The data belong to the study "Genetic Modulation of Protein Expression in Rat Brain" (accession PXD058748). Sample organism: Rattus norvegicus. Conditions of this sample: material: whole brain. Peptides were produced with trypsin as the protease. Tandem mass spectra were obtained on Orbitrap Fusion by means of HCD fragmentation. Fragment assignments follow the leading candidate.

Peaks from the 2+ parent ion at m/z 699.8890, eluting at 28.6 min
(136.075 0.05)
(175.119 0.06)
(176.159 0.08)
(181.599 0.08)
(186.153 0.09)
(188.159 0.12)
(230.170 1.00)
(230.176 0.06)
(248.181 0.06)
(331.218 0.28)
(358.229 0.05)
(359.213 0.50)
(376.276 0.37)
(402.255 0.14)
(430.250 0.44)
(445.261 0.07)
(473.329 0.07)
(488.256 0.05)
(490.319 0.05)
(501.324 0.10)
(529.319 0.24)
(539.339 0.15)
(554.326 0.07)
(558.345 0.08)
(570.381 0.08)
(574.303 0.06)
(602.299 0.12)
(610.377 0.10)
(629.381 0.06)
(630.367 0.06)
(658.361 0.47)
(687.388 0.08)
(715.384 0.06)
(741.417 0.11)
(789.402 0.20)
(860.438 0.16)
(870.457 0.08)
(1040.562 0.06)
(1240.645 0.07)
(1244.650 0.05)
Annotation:
imm(Y): 136.08
tag ion: 230.17
a(1): 331.22
b(1): 359.21
y(1): 376.28
a(2): 402.26
b(2): 430.25
a(3): 501.32
b(3): 529.32
y(2): 539.34
y(3): 610.38
a(4): 630.37
b(4): 658.36
y(4): 741.42
b(5): 789.40
b(6): 860.44
y(5): 870.46
y(7): 1040.56
Peptide candidates:
1. [TMT6plex]-EAVEMAYK[TMT6plex]: firm
Mods: a TMT 6/10/11-plex tag on the N-terminus and a TMT 6/10/11-plex tag on K8; Molecular formula: C57[13C]8H105N11[15N]2O18S; Theoretical neutral mass: 1397.7630 Da; Bond coverage: 7 of 7; Precursor neutral mass: 1397.763 Da; Order not fixed by the main ion series: none